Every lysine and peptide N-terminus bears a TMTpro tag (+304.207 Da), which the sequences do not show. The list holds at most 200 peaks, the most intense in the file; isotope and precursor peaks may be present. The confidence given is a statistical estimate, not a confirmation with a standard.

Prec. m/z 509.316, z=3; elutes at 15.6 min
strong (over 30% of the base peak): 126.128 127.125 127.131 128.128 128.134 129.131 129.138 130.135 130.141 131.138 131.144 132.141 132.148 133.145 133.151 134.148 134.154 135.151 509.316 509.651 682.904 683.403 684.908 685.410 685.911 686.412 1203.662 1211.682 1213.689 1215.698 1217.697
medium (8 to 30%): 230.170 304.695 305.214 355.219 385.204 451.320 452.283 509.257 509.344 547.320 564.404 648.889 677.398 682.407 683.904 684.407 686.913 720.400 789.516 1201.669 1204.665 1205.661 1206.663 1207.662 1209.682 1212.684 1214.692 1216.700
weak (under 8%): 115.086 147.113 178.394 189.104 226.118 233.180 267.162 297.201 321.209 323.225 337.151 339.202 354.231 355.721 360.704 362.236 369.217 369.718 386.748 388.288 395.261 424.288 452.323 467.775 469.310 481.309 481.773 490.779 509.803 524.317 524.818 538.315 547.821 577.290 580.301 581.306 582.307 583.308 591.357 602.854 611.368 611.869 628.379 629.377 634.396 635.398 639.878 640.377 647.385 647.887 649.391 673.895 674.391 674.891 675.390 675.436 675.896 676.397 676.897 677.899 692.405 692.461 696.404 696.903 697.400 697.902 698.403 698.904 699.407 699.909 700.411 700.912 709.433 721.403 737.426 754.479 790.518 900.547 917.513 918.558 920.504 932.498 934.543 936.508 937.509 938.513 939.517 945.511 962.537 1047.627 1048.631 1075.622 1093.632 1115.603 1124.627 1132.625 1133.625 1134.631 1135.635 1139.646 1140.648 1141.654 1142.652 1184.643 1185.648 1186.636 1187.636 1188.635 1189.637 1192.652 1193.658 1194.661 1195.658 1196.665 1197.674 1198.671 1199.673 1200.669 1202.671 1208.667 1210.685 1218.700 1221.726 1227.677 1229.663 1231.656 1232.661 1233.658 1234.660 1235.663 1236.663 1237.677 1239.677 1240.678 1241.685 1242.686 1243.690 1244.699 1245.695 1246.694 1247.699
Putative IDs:
1) FREPQIK: 0.99
Cleavages seen: 6 of 6 | Protein match: Large ribosomal subunit protein uL23m (MRP20, P32387) | Protein positions: 152-158 | Order not fixed by the main ion series: none
Peak labels:
126.128,tag reporter
127.125,tag reporter
127.131,tag reporter
128.128,tag reporter
128.134,tag reporter
129.131,tag reporter
129.138,tag reporter
130.135,tag reporter
130.141,tag reporter
131.138,tag reporter
131.144,tag reporter
132.141,tag reporter
132.148,tag reporter
133.145,tag reporter
133.151,tag reporter
134.148,tag reporter
134.154,tag reporter
135.151,tag reporter
304.695,b2^2
305.214,tag ion
360.704,b3-NH3^2
369.217,b3^2
369.718,b3^2 13C
386.748,y4-NH3^2
395.261,y4^2
424.288,a1
451.320,y1
452.283,b1
452.323,y1 13C
481.773,b5^2
509.316,prec^3
509.651,prec^3 13C
538.315,b6^2
564.404,y2
591.357,b2-NH3
675.436,y3-NH3
692.461,y3
709.433,a3
720.400,b3-NH3
721.403,b3-NH3 13C
737.426,b3
789.516,y4
790.518,y4 13C
900.547,y5-H2O
918.558,y5
934.543,a5
945.511,b5-NH3
962.537,b5
1047.627,a6
1048.631,a6 13C
1075.622,b6

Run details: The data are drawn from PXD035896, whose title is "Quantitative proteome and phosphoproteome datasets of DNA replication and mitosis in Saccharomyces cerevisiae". Taxon: Saccharomyces cerevisiae. Recorded for this sample: strain: W303; material: cells; genotype: wild type; medium: YEPD (yeast extract, peptone, glucose); method: TMT isobaric labelling. Proteins were subjected to digestion with trypsin. Fragmentation type: HCD.